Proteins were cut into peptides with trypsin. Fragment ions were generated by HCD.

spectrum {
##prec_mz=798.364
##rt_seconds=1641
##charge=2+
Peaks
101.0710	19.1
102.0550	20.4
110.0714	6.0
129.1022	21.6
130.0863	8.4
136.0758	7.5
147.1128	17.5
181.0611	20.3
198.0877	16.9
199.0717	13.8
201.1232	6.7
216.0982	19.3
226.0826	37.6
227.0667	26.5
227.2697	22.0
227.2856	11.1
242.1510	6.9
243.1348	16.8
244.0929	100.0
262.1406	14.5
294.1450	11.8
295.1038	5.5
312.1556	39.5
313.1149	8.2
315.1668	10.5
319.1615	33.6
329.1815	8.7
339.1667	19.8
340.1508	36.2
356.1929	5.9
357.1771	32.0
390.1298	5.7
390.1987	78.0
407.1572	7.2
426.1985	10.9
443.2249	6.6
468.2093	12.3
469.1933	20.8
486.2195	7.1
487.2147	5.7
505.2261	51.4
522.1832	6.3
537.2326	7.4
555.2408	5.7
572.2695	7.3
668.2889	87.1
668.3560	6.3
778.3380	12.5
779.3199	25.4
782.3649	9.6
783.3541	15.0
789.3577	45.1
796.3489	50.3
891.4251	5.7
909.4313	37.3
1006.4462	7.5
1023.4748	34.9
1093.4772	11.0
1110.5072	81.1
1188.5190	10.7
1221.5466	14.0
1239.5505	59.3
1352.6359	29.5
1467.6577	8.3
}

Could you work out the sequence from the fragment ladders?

Taking the precursor at m/z 798.364 with its charge of 2+, we get a neutral mass of 1594.713 Da.

y-ion ladder, read starting at the C-terminus, from H2O plus a proton (19.018):
y1 147.1128: +128.0950 = K
y2 262.1406: +115.0278 = D
y3 319.1615: +57.0209 = G
y4 390.1987: +71.0372 = A
y5 505.2261: +115.0274 = D
y6 668.2889: +163.0628 = Y
y7 796.3489: +128.0600 = Q
y8 909.4313: +113.0824 = L/I
y9 1023.4748: +114.0435 = N
y10 1110.5072: +87.0324 = S
y11 1239.5505: +129.0433 = E
y12 1352.6359: +113.0854 = L/I
y13 1467.6577: +115.0218 = D
From: last y ion; to: whole peptide (MH+); difference: 128.06 = Q

b ions in order from the N-terminus, measured from a proton (1.007):
b2 244.0929: +243.0856 = possibly D + Q, or E + N, or G + W (order not shown)
b3 357.1771: +113.0842 = L/I
b4 486.2195: +129.0424 = E

The assignment is QDIESNLQYDAGDK, and calculation gives its mass as 1594.711 Da. Telling L from I takes more than these masses.

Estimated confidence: 0.99
Peak identities: 101.0710 = a1 | 102.0550 = imm(E) | 129.1022 = y1-H2O | 130.0863 = y1-NH3 | 136.0758 = imm(Y) | 147.1128 = y1 | 216.0982 = a2 | 226.0826 = b2-H2O | 227.0667 = b2-NH3 | 242.1510 = LQ internal | 243.1348 = IE internal | 244.0929 = b2 | 262.1406 = y2 | 315.1668 = SNL internal | 319.1615 = y3 | 329.1815 = a3 | 339.1667 = b3-H2O | 340.1508 = b3-NH3 | 356.1929 = NLQ internal | 357.1771 = b3 | 390.1987 = y4 | 407.1572 = QYD internal | 443.2249 = SNLQ internal | 468.2093 = b4-H2O | 469.1933 = b4-NH3 | 486.2195 = b4 | 487.2147 = y5-H2O | 505.2261 = y5 | 555.2408 = b5-H2O | 668.2889 = y6 | 778.3380 = y7-H2O | 779.3199 = y7-NH3 | 782.3649 = b7-H2O | 783.3541 = b7-NH3 | 789.3577 = precursor-H2O++ | 796.3489 = y7 | 891.4251 = y8-H2O | 909.4313 = y8 | 1006.4462 = y9-NH3 | 1023.4748 = y9 | 1093.4772 = y10-NH3 | 1110.5072 = y10 | 1188.5190 = b10-H2O | 1221.5466 = y11-H2O | 1239.5505 = y11 | 1352.6359 = y12 | 1467.6577 = y13